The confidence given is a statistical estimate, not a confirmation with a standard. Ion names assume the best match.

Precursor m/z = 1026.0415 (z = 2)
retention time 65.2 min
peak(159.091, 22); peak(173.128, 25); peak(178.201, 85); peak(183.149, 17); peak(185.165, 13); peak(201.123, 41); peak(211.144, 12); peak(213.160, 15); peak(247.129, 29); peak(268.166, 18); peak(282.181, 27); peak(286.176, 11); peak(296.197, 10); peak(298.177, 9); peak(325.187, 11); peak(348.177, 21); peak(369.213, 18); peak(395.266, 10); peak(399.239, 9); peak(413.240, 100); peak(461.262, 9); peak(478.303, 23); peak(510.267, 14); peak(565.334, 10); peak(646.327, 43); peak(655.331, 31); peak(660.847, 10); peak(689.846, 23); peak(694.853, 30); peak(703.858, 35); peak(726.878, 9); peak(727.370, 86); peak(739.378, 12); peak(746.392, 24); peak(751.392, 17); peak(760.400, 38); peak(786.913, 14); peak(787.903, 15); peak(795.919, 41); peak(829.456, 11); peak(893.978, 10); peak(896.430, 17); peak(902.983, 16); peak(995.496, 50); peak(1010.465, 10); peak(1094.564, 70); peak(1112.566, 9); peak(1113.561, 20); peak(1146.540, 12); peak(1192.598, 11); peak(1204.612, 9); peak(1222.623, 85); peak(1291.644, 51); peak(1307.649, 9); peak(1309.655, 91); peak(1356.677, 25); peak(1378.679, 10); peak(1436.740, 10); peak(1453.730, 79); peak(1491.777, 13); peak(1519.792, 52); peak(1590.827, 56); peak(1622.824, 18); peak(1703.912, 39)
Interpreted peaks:
| m/z | ion |
|---|---|
| 159.091 | imm. W |
| 173.128 | TV-CO internal |
| 183.149 | PI-CO internal |
| 185.165 | a2 |
| 201.123 | TV internal |
| 211.144 | PI internal |
| 213.160 | b2 |
| 247.129 | y2 |
| 268.166 | AIT-H2O internal |
| 282.181 | PIA internal |
| 286.176 | AIT internal |
| 298.177 | SPI internal |
| 348.177 | y3 |
| 369.213 | SPIA internal |
| 395.266 | PIAI internal |
| 399.239 | b3 |
| 461.262 | y4 |
| 646.327 | b12-H2O^2+ |
| 655.331 | b12^2+ |
| 694.853 | b13-H2O^2+ |
| 703.858 | b13^2+ |
| 751.392 | b14-H2O^2+ |
| 760.400 | b14^2+ |
| 786.913 | b15-H2O^2+ |
| 795.919 | b15^2+ |
| 893.978 | b17-H2O^2+ |
| 896.430 | b8 |
| 902.983 | b17^2+ |
| 995.496 | b9 |
| 1094.564 | b10 |
| 1204.612 | b11-H2O |
| 1222.623 | b11 |
| 1291.644 | b12-H2O |
| 1309.655 | b12 |
| 1519.792 | b14 |
| 1590.827 | b15 |
| 1703.912 | b16 |
Putative IDs: {"LVWTDGSHVVQSPIAITVE": "99%"}
Calculated monoisotopic mass: 2050.0735 Da; Mass error: -2.5 ppm; Share of listed intensity explained: 62%; Bonds covered: 12 of 18; Source protein: Subtilisin-like protease (LOC112295146, A0A2K1J0K0); Position in protein: 760-778; Organism: Physcomitrium patens; Order taken from the database: L1-V2, T4-H8, V18-E19

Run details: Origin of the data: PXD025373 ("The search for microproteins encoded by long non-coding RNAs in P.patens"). Organism of origin: Physcomitrium patens. Peptidomic mass spectrometry of the moss Physcomitrella patens was used to validate translation of small open reading frames predicted in long non-coding RNAs. The sample: material: gametophore; extract: endogenous peptides. Peptides analyzed as is, no protease digest. Fragmentation by HCD; spectra measured on Q Exactive HF.